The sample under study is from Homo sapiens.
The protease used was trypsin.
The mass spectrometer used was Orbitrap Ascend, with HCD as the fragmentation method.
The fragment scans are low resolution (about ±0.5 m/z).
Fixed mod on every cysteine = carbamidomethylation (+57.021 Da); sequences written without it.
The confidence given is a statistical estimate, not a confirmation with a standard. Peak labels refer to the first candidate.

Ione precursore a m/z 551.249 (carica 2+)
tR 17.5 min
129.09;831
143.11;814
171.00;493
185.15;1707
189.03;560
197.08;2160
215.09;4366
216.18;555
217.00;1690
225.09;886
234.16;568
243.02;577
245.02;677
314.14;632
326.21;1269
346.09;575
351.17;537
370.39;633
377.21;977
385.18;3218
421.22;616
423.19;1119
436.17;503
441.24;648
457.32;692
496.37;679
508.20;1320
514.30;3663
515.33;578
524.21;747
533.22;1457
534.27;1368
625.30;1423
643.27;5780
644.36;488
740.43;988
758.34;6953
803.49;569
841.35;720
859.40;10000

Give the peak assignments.
185.15 y1, 314.14 y2, 385.18 y3, 514.30 y4, 643.27 y5, 758.34 y6, 859.40 y7, 243.02 b2, 496.37 y4-H2O, 625.30 y5-H2O, 841.35 y7-H2O, 421.22 y7-H2O(2+), 225.09 b2-H2O, 326.21 b3-H2O, 441.24 b4-H2O, 215.09 a2, 515.33 y4 isotope, 644.36 y5 isotope

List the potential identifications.
ELTDEEAER[Label:13C(6)15N(4)]
Conf.: 99%

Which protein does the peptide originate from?
Nuclear migration protein nudC (NUDC, Q9Y266), residues 106 to 114.

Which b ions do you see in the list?
b2.

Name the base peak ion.
The ion y7 gives the peak at m/z 859.40; it corresponds to the last 7 residues (TDEEAER), charge 1+.